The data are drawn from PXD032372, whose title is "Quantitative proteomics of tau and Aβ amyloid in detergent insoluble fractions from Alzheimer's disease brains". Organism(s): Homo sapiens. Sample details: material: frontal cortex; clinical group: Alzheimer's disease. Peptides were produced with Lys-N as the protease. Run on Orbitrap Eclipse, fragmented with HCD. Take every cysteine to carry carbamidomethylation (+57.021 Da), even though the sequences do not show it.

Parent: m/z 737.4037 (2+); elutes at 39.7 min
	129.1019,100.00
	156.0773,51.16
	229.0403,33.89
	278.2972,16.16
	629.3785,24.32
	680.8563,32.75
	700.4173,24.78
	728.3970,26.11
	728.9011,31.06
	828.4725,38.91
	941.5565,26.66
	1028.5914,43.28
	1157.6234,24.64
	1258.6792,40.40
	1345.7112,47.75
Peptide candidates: {"KSTESLQANVQRL": "very high, 99%"}
Modifications: none
Backbone bonds with an ion: 8 of 12
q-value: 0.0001
Protein match: Large ribosomal subunit protein eL13 (RPL13, P26373)
Neutral mass: 1472.793 Da
Stretches of unproven order: N9-L13
Peaks accounted for:
	129.1019,100.00 = ?
	156.0773,51.16 = ?
	229.0403,33.89 = ?
	278.2972,16.16 = ?
	629.3785,24.32 = y(5)
	680.8563,32.75 = ?
	700.4173,24.78 = y(6)
	728.3970,26.11 = precursor-H2O^2
	728.9011,31.06 = precursor-NH3^2
	828.4725,38.91 = y(7)
	941.5565,26.66 = y(8)
	1028.5914,43.28 = y(9)
	1157.6234,24.64 = y(10)
	1258.6792,40.40 = y(11)
	1345.7112,47.75 = y(12)